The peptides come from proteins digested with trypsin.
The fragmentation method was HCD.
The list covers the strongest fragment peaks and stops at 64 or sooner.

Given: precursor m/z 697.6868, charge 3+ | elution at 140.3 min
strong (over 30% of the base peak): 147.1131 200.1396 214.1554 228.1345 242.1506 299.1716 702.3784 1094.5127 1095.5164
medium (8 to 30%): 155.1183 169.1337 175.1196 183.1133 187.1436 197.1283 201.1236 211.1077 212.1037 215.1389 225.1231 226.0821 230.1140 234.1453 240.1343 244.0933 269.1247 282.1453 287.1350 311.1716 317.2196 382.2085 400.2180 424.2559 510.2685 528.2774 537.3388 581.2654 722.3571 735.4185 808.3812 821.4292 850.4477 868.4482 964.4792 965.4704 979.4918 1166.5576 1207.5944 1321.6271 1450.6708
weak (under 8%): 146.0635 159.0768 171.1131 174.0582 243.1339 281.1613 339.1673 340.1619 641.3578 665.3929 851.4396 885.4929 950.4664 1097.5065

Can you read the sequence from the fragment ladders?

The uncharged mass of the precursor at m/z 697.6868 (3+) is 2090.039 Da.

The y-ion series, read from the C-terminus, with a start of 19.018 (water plus a proton):
y1 147.1131: +128.0953 = K
y3 317.2196: +170.1065 = maybe A + V, or G + L/I; order not shown
y(n) 735.4185: +418.1989 = a gap that this step does not resolve
y(n) 850.4477: +115.0292 = D
y(n) 979.4918: +129.0441 = E
y(n) 1094.5127: +115.0209 = D
y(n) 1207.5944: +113.0817 = L/I
y(n) 1321.6271: +114.0327 = N
y(n) 1450.6708: +129.0437 = E
Between the last y ion and the whole peptide (MH+): 640.38 = a gap that this step does not resolve

We read the b series from the N-terminus, starting from a proton (1.007):
b(n) 171.1131: +170.1058 = maybe A + V, or G + L/I; order not shown
b(n) 242.1506: +71.0375 = A
b(n) 299.1716: +57.0210 = G
b(n) 400.2180: +101.0464 = T
b(n) 528.2774: +128.0594 = Q
b(n) 641.3578: +113.0804 = L/I

These singly charged ions give only part of the sequence: {170.1058}AGTQLENLDED{418.1989}{170.1065}K. L stands for leucine or isoleucine, which have the same mass.

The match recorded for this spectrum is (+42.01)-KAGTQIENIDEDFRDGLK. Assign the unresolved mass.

The gap of 170.1058 is (+42.01)-K, calculated 170.106.
The gap of 418.1989 is FRD, calculated 418.196.
The gap of 170.1065 is GL, calculated 170.106.
The peptide's calculated mass is 2090.028 Da.

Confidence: very high, 99%
Labelled peaks: 214.1554 -> a(2); 200.1396 -> internal NI-CO; 228.1345 -> internal NI; 299.1716 -> b(3); 1095.5164 -> b(10)-NH3; 1094.5127 -> y(9); 242.1506 -> b(2); 147.1131 -> y(1); 735.4185 -> y(6); 979.4918 -> y(8); 269.1247 -> internal GTQ-H2O; 287.1350 -> internal GTQ; 1450.6708 -> y(12); 1321.6271 -> y(11); 244.0933 -> internal EN; 317.2196 -> y(3); 215.1389 -> internal IE-CO; 850.4477 -> y(7); 400.2180 -> b(4); 1207.5944 -> y(10); 230.1140 -> internal TQ; 528.2774 -> b(5); 226.0821 -> internal EN-H2O; 212.1037 -> internal TQ-H2O; 510.2685 -> b(5)-H2O; 382.2085 -> b(4)-H2O; 282.1453 -> b(3)-NH3; 225.1231 -> b(2)-NH3; 243.1339 -> internal IE; 281.1613 -> b(3)-H2O; 171.1131 -> b(1); 641.3578 -> b(6); 159.0768 -> internal GT